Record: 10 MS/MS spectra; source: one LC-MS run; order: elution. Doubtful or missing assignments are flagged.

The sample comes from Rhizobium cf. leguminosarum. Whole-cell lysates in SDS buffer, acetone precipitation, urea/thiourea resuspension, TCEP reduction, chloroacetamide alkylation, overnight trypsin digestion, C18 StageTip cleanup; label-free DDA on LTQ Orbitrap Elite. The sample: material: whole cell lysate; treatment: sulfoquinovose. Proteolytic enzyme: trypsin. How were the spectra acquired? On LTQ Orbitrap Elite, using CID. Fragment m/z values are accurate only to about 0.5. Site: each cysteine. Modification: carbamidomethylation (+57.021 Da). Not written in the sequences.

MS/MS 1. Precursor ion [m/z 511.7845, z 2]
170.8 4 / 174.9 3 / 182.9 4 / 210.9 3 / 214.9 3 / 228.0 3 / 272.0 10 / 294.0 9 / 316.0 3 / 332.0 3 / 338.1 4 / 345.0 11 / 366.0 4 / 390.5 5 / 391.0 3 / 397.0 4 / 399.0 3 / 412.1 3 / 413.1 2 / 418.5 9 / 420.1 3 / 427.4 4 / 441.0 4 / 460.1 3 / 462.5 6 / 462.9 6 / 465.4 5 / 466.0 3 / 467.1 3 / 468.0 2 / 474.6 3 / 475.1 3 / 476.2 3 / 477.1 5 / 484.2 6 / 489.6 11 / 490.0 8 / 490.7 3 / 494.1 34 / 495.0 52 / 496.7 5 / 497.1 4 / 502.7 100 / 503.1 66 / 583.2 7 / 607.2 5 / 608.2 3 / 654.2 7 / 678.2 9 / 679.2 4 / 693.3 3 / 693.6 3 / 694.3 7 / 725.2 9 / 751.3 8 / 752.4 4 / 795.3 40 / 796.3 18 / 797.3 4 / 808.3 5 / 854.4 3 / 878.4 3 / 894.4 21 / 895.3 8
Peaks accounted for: y3 345.0 | y4 460.1 | y5 607.2 | y6 694.3 | y7 795.3 | y8 894.4 | b6 678.2 | prec-H2O++ 502.7 | y5 M+1 608.2 | b6 M+1 679.2 | y7 M+1 796.3 | y8 M+1 895.3
Peptide call: KVTSFDVAR - 85%
Share of listed intensity explained: 38%
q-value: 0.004
Measured neutral mass: 1021.554 Da

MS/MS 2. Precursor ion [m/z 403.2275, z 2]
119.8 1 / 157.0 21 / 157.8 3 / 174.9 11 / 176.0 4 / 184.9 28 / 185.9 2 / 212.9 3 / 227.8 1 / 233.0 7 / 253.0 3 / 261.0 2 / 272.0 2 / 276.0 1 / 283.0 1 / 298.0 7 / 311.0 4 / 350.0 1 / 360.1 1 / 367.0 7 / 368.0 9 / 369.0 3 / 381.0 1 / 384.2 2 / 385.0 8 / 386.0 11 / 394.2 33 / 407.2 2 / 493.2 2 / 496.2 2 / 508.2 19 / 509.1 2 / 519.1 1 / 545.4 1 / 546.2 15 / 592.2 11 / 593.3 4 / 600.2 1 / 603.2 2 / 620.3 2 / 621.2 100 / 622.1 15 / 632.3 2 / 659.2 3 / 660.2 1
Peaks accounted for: y4 508.2 | y5 621.2 | y5++ 311.0 | y6++ 368.0 | b2 184.9 | b3 298.0 | b6 659.2 | y5-H2O 603.2 | a2 157.0 | prec-H2O++ 394.2 | y4 M+1 509.1 | y5 M+1 622.1 | b6 M+1 660.2
Peptide call: ALLTMEK - 95%
Share of listed intensity explained: 67%
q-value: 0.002
Measured neutral mass: 804.440 Da

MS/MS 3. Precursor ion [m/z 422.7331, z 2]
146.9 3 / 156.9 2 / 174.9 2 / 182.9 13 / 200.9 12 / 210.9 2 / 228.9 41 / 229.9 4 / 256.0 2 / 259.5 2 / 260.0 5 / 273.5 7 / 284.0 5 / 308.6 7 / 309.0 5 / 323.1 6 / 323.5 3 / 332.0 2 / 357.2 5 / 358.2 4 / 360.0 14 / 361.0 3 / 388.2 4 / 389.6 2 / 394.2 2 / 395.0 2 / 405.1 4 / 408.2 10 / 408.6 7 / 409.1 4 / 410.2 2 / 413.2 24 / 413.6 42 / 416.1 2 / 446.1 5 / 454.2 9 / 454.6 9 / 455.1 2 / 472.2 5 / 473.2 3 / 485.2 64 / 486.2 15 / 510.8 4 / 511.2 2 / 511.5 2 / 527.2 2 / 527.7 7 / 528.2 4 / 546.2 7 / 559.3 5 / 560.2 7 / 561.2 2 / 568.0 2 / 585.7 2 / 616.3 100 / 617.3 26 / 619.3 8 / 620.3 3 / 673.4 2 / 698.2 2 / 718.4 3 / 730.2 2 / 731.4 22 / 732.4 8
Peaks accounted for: y2 260.0 | y4 388.2 | y5 485.2 | y6 616.3 | y7 731.4 | b2 228.9 | b3 360.0 | b7 698.2 | b2-H2O 210.9 | a2 200.9 | prec-H2O++ 413.6 | b3 M+1 361.0 | y5 M+1 486.2 | y6 M+1 617.3 | y7 M+1 732.4
Peptide call: LDMPGAIK - 85%
Share of listed intensity explained: 62%
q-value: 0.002
Measured neutral mass: 843.452 Da

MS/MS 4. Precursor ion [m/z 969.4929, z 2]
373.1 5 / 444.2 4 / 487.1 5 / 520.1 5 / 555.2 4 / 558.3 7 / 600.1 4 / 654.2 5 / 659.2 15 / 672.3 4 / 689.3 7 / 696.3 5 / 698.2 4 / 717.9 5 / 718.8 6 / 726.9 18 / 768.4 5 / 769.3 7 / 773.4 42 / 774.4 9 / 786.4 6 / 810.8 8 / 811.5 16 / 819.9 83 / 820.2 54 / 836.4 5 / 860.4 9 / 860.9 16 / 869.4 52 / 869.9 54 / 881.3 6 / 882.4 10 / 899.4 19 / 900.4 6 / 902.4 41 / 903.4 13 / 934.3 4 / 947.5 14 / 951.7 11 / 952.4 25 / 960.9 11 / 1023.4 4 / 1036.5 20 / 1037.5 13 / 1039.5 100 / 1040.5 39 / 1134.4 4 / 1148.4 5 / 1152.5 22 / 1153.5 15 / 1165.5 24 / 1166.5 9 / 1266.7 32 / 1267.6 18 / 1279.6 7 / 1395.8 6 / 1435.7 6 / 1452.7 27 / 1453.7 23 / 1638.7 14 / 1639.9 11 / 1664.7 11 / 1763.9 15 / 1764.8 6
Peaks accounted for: y3 373.1 | y4 444.2 | y5 558.3 | y6 659.2 | y7 773.4 | y8 902.4 | y9 1039.5 | y10 1152.5 | y11 1266.7 | y12 1395.8 | y13 1452.7 | y13++ 726.9 | y14 1638.7 | y14++ 819.9 | y15++ 869.9 | b6 672.3 | b7 786.4 | b8 899.4 | b9 1036.5 | b10 1165.5 | b11 1279.6 | b15 1664.7 | b16 1763.9 | y13-NH3 1435.7 | y13-H2O++ 717.9 | y15-H2O++ 860.4 | b6-H2O 654.2 | b7-H2O 768.4 | b7-NH3 769.3 | b8-H2O 881.3 | b10-NH3 1148.4 | b8-NH3 or b16++ 882.4 | y7 M+1 774.4 | b8 M+1 900.4 | y8 M+1 903.4 | b9 M+1 1037.5 | y9 M+1 1040.5 | y10 M+1 1153.5 | b10 M+1 1166.5 | y11 M+1 1267.6 | y13 M+1 1453.7 | y14 M+1 1639.9 | b16 M+1 1764.8
Peptide call: TVVWGENIHENTNAVVR - 70%; alternatively TVVWGENIHENTNGIVR - 25%
Measured neutral mass: 1936.971 Da

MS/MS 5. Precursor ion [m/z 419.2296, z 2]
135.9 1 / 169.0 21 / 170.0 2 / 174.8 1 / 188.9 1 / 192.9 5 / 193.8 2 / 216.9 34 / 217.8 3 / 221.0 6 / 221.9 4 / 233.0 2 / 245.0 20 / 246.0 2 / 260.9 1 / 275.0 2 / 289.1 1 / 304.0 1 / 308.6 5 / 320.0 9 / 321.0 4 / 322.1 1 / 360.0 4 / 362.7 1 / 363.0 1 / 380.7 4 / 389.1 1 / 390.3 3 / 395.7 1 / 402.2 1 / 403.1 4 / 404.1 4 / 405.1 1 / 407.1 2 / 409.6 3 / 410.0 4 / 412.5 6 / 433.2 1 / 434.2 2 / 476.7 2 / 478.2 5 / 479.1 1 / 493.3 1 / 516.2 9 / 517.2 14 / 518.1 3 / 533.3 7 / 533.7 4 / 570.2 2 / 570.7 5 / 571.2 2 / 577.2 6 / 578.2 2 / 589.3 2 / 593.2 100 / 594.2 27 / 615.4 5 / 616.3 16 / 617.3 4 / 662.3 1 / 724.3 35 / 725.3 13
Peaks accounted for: y4 478.2 | y5 593.2 | y6 724.3 | b2 245.0 | b3 360.0 | a2 216.9 | a4 403.1 | y4 M+1 479.1 | y5 M+1 594.2 | y6 M+1 725.3
Peptide call: IMDAFIK - 75%
Measured neutral mass: 836.445 Da

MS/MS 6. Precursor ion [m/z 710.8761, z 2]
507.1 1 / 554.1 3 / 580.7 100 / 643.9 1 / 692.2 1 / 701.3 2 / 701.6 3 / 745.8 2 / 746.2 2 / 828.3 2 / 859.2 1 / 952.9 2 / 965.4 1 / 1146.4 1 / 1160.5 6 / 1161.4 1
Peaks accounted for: y11 1160.5 | y11++ 580.7 | b10 1146.4 | prec-H2O++ 701.6 | y11 M+1 1161.4
Peptide call: FIPGFEDQLVGAK - 65%
Measured neutral mass: 1419.738 Da

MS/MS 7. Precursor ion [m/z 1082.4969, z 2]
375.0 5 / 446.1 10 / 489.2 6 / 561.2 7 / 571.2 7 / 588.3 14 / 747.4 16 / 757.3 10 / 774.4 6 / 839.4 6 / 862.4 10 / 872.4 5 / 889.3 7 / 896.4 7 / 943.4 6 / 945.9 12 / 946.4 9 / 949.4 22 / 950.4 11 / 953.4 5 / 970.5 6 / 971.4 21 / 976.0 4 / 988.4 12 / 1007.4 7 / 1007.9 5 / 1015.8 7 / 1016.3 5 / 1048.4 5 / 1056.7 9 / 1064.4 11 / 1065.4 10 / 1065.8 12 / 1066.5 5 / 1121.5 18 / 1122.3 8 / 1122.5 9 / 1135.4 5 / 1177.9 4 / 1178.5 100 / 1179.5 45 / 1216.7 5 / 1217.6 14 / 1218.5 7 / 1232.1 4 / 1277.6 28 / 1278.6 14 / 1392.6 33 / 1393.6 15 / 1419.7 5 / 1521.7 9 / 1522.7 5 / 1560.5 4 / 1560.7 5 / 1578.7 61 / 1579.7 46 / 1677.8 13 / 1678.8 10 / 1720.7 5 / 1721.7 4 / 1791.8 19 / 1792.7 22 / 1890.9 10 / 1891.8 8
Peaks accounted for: no ion series assigned
Peptide call: no peptide assigned
Measured neutral mass: 2162.979 Da

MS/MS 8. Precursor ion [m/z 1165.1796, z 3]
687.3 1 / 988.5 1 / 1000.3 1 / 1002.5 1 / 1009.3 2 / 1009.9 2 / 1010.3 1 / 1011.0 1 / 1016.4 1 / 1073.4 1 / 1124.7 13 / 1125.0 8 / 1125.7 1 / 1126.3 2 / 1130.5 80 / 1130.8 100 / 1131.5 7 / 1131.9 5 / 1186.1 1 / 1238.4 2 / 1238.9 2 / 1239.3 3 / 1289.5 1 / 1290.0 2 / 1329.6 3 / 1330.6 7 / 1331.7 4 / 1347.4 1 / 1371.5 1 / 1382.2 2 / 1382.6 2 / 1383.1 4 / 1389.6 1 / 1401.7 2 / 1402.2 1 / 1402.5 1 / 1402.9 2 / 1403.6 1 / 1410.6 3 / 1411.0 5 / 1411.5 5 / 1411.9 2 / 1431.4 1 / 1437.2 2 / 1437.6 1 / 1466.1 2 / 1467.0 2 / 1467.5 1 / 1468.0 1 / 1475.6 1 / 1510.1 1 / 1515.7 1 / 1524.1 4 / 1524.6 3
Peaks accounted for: no ion series assigned
Peptide call: none found
Measured neutral mass: 3492.517 Da

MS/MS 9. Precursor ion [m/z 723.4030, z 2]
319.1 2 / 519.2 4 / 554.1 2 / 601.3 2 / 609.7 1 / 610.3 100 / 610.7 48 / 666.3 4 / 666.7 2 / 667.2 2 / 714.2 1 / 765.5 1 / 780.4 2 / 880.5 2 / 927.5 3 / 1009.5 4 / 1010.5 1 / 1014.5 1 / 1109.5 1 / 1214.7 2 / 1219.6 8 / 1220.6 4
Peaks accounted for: no ion series assigned
Peptide call: no peptide assigned
Measured neutral mass: 1444.791 Da

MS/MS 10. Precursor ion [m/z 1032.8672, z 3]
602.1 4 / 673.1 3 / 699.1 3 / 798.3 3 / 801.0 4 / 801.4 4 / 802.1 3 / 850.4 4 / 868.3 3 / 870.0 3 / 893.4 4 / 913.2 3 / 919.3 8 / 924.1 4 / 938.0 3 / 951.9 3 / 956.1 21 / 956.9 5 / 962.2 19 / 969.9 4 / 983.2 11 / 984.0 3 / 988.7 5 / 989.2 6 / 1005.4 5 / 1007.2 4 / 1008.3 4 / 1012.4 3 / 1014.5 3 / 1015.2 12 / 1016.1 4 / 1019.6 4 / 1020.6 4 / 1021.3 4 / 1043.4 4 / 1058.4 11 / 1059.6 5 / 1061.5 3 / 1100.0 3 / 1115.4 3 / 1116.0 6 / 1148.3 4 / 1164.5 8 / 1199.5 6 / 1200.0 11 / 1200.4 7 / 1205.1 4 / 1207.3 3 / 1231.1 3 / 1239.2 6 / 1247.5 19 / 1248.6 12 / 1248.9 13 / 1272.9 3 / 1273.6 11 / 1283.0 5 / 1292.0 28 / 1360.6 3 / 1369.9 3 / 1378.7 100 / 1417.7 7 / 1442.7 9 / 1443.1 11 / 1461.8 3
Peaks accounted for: no ion series assigned
Peptide call: unassigned
Measured neutral mass: 3095.580 Da